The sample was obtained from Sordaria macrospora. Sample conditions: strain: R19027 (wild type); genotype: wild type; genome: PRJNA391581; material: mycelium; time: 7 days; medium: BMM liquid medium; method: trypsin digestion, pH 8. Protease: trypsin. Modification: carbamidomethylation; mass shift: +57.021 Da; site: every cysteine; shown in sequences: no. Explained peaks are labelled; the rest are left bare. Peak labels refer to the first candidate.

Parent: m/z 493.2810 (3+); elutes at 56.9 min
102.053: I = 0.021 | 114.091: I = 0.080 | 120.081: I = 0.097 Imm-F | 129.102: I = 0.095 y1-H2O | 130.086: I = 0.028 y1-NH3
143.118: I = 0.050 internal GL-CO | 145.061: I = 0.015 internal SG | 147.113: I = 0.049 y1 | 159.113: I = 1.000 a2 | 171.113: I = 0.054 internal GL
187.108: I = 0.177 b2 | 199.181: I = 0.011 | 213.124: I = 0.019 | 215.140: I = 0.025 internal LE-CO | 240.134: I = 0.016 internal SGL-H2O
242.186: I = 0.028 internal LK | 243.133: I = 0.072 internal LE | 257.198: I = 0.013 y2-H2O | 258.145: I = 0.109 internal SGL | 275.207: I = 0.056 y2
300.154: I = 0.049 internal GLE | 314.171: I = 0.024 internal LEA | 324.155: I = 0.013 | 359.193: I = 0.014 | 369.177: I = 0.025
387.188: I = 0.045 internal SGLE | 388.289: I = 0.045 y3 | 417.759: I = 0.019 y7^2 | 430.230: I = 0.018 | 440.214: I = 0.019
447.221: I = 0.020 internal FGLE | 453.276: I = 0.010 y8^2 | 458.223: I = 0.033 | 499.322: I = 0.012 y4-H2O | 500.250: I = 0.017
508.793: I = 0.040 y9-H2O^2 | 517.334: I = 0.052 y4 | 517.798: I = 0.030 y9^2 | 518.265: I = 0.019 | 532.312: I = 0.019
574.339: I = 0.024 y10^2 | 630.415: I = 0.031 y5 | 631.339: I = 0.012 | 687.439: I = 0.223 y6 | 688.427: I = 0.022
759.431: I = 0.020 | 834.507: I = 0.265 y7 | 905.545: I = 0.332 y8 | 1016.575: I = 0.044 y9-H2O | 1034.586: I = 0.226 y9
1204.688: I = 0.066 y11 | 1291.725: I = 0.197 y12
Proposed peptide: SVSGLEAFGLELKK, firm, 99%
Calculated mass: 1476.8188 Da | Explained intensity: 91% | Bond coverage: 12 of 13 | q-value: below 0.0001 | Protein match: Translation machinery-associated protein 22 (SMACR_00465, A0A8S9A0H2) | Species: Sordaria macrospora | Measured neutral mass: 1476.821 Da